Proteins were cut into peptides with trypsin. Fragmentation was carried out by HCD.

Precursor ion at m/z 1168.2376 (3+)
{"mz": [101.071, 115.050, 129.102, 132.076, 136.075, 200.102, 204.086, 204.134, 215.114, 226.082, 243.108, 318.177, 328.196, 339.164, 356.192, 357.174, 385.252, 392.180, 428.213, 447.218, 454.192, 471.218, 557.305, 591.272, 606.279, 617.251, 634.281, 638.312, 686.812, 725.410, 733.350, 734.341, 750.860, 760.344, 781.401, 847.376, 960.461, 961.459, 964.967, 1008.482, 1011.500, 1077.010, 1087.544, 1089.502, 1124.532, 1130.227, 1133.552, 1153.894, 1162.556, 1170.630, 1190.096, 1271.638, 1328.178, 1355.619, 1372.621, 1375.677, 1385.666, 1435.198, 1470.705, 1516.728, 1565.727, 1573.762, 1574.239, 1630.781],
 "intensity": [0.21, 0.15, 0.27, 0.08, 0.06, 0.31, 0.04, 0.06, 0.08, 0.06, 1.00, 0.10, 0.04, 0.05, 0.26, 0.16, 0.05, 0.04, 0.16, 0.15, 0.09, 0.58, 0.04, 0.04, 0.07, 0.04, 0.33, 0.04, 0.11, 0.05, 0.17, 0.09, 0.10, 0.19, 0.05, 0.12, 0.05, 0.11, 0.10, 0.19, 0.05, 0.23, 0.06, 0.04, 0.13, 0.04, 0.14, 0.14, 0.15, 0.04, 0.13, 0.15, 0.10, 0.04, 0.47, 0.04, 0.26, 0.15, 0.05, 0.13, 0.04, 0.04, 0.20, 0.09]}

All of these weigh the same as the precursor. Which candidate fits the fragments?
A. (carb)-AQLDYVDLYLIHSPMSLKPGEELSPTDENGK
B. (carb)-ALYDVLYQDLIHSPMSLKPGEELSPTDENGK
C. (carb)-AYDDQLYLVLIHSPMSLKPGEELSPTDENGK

The answer is A. Matched b and y ions by option: 24 for A, 17 for B and 17 for C.

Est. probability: 99%
Annotated peaks: 101.071 -> Imm-Q, 115.050 -> b1, 129.102 -> y1-H2O, 136.075 -> Imm-Y, 204.134 -> y2, 215.114 -> a2, 226.082 -> b2-NH3, 243.108 -> b2, 318.177 -> y3, 328.196 -> a3, 339.164 -> b3-NH3, 356.192 -> b3, 357.174 -> int QLD, 392.180 -> int LDY, 447.218 -> y4, 454.192 -> b4-NH3, 471.218 -> b4, 617.251 -> b5-NH3, 634.281 -> b5, 686.812 -> y13²⁺, 733.350 -> b6, 750.860 -> y14²⁺, 760.344 -> y7, 847.376 -> y8, 960.461 -> y9, 961.459 -> b8, 964.967 -> y18²⁺, 1008.482 -> y19²⁺, 1077.010 -> y20²⁺, 1089.502 -> y10, 1124.532 -> b9, 1130.227 -> y30³⁺, 1133.552 -> y21²⁺, 1162.556 -> parent-NH3³⁺, 1190.096 -> y22²⁺, 1328.178 -> y24²⁺, 1372.621 -> y13